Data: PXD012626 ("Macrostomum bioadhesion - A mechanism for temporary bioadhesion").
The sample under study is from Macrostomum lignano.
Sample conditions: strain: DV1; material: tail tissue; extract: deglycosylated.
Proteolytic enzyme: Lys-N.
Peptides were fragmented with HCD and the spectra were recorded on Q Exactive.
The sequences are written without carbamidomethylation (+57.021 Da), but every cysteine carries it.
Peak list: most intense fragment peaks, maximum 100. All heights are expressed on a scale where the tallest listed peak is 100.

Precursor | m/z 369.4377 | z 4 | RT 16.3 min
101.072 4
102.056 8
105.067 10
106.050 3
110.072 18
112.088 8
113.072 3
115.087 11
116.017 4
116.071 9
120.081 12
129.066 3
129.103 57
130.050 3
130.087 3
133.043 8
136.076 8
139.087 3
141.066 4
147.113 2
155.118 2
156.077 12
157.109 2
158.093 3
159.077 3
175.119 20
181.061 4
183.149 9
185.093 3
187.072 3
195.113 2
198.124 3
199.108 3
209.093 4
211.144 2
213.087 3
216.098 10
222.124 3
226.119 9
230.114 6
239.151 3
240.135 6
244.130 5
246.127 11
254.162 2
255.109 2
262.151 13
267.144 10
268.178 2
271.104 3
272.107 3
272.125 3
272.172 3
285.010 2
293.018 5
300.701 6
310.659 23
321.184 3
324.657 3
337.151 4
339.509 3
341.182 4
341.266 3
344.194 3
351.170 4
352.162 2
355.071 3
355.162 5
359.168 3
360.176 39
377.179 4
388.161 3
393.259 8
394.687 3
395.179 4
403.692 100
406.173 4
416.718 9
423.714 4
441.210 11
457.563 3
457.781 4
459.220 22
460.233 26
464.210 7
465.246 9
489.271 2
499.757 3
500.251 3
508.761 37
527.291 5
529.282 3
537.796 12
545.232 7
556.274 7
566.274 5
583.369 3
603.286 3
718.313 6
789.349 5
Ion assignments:
y1 +S 106.050
y2 +R 262.151
y3 +D 377.179
y4 +S 464.210
y5^2+ +R 310.659
y7^2+ +AD 403.692
y8^2+ +L 460.233
y9^2+ +P 508.761
y9^3+ 339.509
y10^2+ +D 566.274
b2 +SQ 216.098
b3 +K 344.194
b4 +D 459.220
b4^2+ 230.114
b5 +P 556.274
y3-H2O 359.168
y5-NH3 603.286
y6-NH3 718.313
y7-NH3 789.349
y7-H2O^2+ 394.687
y7-NH3^2+ 395.179
y9-H2O^2+ 499.757
y9-NH3^2+ 500.251
b4-H2O 441.210
internal KDP 341.182
imm. Q 101.072
imm. R-NH3 112.088
Suggested sequence: SQKDPLADRSDRS
ID confidence: 99%
Modifications: none
Formula: C58H99N21O24
Calculated mass: 1473.7172 Da
Precursor error: +3.1 ppm
Matched intensity: 41%
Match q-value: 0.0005
Measured neutral mass: 1473.722 Da